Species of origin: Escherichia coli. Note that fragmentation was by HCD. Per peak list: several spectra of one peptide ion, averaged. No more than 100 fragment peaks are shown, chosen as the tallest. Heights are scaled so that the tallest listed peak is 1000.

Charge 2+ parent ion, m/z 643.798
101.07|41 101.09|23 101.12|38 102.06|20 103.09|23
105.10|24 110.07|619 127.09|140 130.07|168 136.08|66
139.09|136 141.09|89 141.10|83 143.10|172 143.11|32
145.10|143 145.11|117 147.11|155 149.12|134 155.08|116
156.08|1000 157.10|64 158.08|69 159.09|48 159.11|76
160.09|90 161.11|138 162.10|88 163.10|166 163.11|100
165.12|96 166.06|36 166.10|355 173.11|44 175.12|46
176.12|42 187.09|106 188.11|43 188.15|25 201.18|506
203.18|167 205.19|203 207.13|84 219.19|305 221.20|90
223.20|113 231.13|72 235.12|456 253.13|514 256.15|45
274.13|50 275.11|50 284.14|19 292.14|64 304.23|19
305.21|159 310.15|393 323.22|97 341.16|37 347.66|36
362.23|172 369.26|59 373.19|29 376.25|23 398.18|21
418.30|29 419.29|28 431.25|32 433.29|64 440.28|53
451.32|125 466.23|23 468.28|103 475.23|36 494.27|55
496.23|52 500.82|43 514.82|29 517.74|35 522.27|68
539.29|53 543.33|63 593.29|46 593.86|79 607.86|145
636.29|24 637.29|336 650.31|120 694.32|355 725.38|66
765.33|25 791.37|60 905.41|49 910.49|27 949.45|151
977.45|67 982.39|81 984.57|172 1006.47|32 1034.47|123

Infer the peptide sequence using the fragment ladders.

The 2+ precursor at m/z 643.798 corresponds to a neutral mass of 1285.581 Da.

In the y series, reading runs from the C-terminus and begins at water plus a proton (19.018):
y1 156.08: +137.06 = H
y2 253.13: +97.05 = P
y3 310.15: +57.02 = G
y4 496.23: +186.08 = W
y5 593.29: +97.06 = P
y6 650.31: +57.02 = G
y7 765.33: +115.02 = D
Final y -> MH+: 521.26 = a mass that would fit C + N, after taking off the terminal +304.21

b series, N-terminal residue first, counted from a proton (1.007):
b1 362.23: +361.22 = G with the terminal +304.21
b? 522.27: +160.04 = a mass that would fit C + G
b? 637.29: +115.02 = D
b? 694.32: +57.03 = G
b? 791.37: +97.05 = P
b? 977.45: +186.08 = W
b? 1034.47: +57.02 = G
(MH+ - H2O) less the final b ion: 234.11 = a mass that would fit A + Y, or F + S, or H + P

The steps fix [iTRAQ8plex]-G<160.04>DGPWGPH, where a mass stands for residues that they leave open.

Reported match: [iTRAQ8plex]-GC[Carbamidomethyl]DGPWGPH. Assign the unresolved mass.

160.04 Da is C[Carbamidomethyl], whose residues add up to 160.031.
Total: 1285.582 Da calculated, 1285.581 Da from the precursor.

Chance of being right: 99%
Fragment assignments: 156.08: y1 | 253.13: y2 | 310.15: y3 | 496.23: y4 | 593.29: y5 | 650.31: y6 | 765.33: y7 | 362.23: b1 | 522.27: b2 | 637.29: b3 | 694.32: b4 | 791.37: b5 | 977.45: b6 | 1034.47: b7 | 235.12: y2-18 | 292.14: y3-18 | 494.27: a2 | 949.45: a6 | 1006.47: a7 | 341.16: int(GPW) | 398.18: int(GPWG) | 110.07: imm. H | 159.09: imm. W | 305.21: whole tag